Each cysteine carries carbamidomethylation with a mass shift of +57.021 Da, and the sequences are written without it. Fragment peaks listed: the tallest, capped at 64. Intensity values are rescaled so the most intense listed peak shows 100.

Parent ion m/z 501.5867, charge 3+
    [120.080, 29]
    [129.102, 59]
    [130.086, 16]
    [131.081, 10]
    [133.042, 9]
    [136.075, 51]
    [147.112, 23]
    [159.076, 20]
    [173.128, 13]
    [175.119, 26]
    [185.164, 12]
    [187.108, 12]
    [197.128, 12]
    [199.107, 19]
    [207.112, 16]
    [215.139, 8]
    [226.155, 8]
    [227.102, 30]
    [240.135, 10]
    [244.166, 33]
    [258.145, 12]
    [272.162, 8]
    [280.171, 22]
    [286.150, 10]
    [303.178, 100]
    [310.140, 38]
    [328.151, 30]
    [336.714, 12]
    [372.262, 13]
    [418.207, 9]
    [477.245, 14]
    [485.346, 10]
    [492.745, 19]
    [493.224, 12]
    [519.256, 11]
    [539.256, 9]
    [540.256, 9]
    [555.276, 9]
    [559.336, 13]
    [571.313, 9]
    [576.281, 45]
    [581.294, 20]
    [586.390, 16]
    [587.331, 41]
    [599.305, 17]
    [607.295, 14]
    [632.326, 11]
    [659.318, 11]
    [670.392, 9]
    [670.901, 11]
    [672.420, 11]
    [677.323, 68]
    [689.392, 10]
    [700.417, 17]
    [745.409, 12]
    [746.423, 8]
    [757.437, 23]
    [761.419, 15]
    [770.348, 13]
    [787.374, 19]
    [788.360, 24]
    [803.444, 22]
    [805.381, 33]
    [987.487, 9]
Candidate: TGLPETVQTGTDQR
Probability correct: 99%
PTMs: none | From protein: Acetyl-coenzyme A carboxylase carboxyl transferase subunit beta, chloroplastic (accD, P18823)
Peak assignments:
    [120.080, 29] [unassigned]
    [129.102, 59] [unassigned]
    [130.086, 16] [unassigned]
    [131.081, 10] [a2]
    [133.042, 9] [unassigned]
    [136.075, 51] [unassigned]
    [147.112, 23] [unassigned]
    [159.076, 20] [b2]
    [173.128, 13] [unassigned]
    [175.119, 26] [y1]
    [185.164, 12] [unassigned]
    [187.108, 12] [unassigned]
    [197.128, 12] [unassigned]
    [199.107, 19] [unassigned]
    [207.112, 16] [unassigned]
    [215.139, 8] [unassigned]
    [226.155, 8] [unassigned]
    [227.102, 30] [unassigned]
    [240.135, 10] [unassigned]
    [244.166, 33] [a3]
    [258.145, 12] [unassigned]
    [272.162, 8] [b3]
    [280.171, 22] [unassigned]
    [286.150, 10] [y2-NH3]
    [303.178, 100] [y2]
    [310.140, 38] [int. PET-H2O]
    [328.151, 30] [int. PET]
    [336.714, 12] [unassigned]
    [372.262, 13] [unassigned]
    [418.207, 9] [y3]
    [477.245, 14] [unassigned]
    [485.346, 10] [unassigned]
    [492.745, 19] [unassigned]
    [493.224, 12] [unassigned]
    [519.256, 11] [y4]
    [539.256, 9] [unassigned]
    [540.256, 9] [unassigned]
    [555.276, 9] [int. PETVQ]
    [559.336, 13] [unassigned]
    [571.313, 9] [a6]
    [576.281, 45] [y5]
    [581.294, 20] [b6-H2O]
    [586.390, 16] [unassigned]
    [587.331, 41] [unassigned]
    [599.305, 17] [b6]
    [607.295, 14] [y11-H2O²⁺]
    [632.326, 11] [unassigned]
    [659.318, 11] [y6-H2O]
    [670.392, 9] [unassigned]
    [670.901, 11] [unassigned]
    [672.420, 11] [unassigned]
    [677.323, 68] [y6]
    [689.392, 10] [unassigned]
    [700.417, 17] [unassigned]
    [745.409, 12] [unassigned]
    [746.423, 8] [unassigned]
    [757.437, 23] [unassigned]
    [761.419, 15] [unassigned]
    [770.348, 13] [unassigned]
    [787.374, 19] [y7-H2O]
    [788.360, 24] [y7-NH3]
    [803.444, 22] [unassigned]
    [805.381, 33] [y7]
    [987.487, 9] [y9-H2O]

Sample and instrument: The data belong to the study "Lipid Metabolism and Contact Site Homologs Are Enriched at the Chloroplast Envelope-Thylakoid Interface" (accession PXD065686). The sample originates from Lathyrus oleraceus. Sample conditions: material: chloroplast membrane fraction; extract: sucrose gradient membrane fraction, in-gel tryptic digest. Proteolytic enzyme: trypsin. MS used: Orbitrap Eclipse.